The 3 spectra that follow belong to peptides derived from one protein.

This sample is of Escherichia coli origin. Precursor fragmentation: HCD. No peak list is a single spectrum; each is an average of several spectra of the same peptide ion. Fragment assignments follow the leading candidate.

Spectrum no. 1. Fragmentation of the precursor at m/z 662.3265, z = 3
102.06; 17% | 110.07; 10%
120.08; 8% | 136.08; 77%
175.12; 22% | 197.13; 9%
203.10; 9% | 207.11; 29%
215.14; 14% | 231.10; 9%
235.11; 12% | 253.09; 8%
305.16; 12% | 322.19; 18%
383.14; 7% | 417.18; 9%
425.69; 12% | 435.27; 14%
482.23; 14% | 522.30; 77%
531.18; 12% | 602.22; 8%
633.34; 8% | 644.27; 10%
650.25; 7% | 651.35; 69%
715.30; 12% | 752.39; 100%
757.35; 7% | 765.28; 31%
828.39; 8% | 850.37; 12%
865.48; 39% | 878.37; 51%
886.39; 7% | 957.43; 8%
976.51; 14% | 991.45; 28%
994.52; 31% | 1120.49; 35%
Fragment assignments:
ion	m/z
y1	175.12
y2	322.19
y3	435.27
y4	522.30
y5	651.35
y6	752.39
y7	865.48
y8	994.52
b2	235.11
b5	650.25
b6	765.28
b6++	383.14
b7	878.37
b8	991.45
b9	1120.49
y2-NH3	305.16
y5-H2O	633.34
y8-H2O	976.51
a2	207.11
a7	850.37
internal LT-H2O	197.13
internal TE-CO	203.10
internal LT	215.14
internal TE	231.10
internal HD	253.09
internal DYHD	531.18
imm(E)	102.06
imm(H)	110.07
imm(F)	120.08
imm(Y)	136.08
Hits:
- YADYHDLIELTESLFR - confident, 99%

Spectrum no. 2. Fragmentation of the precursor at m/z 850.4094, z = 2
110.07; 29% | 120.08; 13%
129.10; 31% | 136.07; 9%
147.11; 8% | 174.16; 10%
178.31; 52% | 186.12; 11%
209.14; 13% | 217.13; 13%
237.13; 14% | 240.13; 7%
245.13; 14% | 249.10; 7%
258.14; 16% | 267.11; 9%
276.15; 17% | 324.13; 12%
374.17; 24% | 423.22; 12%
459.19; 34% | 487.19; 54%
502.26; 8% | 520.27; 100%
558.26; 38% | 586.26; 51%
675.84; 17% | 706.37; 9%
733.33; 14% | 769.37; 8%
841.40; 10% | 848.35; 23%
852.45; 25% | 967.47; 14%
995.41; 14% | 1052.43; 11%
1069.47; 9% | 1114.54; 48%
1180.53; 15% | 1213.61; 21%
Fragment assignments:
ion	m/z
y1	147.11
y2	276.15
y3	423.22
y4	520.27
y7	852.45
y8	967.47
y9	1114.54
y10	1213.61
y11++	675.84
b4	487.19
b5	586.26
b6	733.33
b7	848.35
b8	995.41
b9	1052.43
b10	1180.53
y1-H2O	129.10
y2-H2O	258.14
y4-H2O	502.26
a4	459.19
a5	558.26
precursor-H2O++	841.40
internal GK	186.12
internal HV-CO	209.14
internal PF-CO	217.13
internal HV	237.13
internal PF	245.13
internal EH-H2O	249.10
internal EH	267.11
internal GEH	324.13
internal PFE	374.17
imm(H)	110.07
imm(F)	120.08
imm(Y)	136.07
Hits:
- YGEHVFDFGKPFEK - confident, 99%

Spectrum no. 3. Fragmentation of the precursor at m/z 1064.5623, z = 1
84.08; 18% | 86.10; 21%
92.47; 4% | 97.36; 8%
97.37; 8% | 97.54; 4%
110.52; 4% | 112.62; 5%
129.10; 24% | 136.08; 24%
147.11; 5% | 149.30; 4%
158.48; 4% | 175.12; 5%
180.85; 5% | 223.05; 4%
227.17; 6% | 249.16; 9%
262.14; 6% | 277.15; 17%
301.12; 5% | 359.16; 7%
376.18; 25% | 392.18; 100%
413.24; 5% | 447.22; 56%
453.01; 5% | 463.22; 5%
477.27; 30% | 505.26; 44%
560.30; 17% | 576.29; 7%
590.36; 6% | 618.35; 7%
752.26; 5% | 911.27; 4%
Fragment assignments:
ion	m/z
y1	147.11
y2	262.14
y3	376.18
y4	447.22
y5	560.30
b2	277.15
b3	392.18
b4	505.26
b5	618.35
y1-H2O	129.10
a2	249.16
a4	477.27
a5	590.36
internal LI	227.17
internal AND	301.12
internal DLIA	413.24
imm(K-NH3)	84.08
imm(L/I)	86.10
imm(Y)	136.08
Hits:
- YLDLIANDK - confident, 99%

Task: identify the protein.
Lysine--tRNA ligase, heat inducible (lysU, P0A8N5).

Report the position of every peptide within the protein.
YLDLIANDK (171-179), YADYHDLIELTESLFR (284-299), YGEHVFDFGKPFEK (313-326).

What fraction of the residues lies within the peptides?
Residue count: 39 covered of 505 total (8%).